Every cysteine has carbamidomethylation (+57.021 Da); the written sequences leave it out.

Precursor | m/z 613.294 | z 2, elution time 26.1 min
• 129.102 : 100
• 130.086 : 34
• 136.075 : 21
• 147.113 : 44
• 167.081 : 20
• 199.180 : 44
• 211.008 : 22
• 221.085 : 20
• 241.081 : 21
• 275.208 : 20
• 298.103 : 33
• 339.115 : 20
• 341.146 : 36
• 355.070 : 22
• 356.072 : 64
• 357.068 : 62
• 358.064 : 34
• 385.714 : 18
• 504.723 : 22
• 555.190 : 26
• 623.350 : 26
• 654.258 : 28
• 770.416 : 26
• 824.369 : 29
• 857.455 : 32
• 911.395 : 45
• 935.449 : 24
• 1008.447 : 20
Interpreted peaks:
  147.11 y1 +K
  275.21 y2 +K
  623.35 y5 +FNS
  770.42 y6 +F
  385.71 y6^2+
  857.46 y7 +S
  241.08 b2 +[Gln->pyro-Glu]-QE
  298.10 b3 +G
  129.10 y1-H2O
  130.09 y1-NH3
Top candidate: [Gln->pyro-Glu]-QEGASFFNSKK (prob. 99%)
Modified residues: cyclisation to pyroglutamate on the N-terminus | Matched intensity: 39% | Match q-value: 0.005 | Order not shown by the fragments: Q1-E2, F7-S9

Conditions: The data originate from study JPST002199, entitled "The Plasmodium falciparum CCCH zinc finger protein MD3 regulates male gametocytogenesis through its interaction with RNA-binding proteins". Experimental condition: organism: Plasmodium falciparum. The proteins were cleaved with trypsin. Peptide fragmentation: HCD.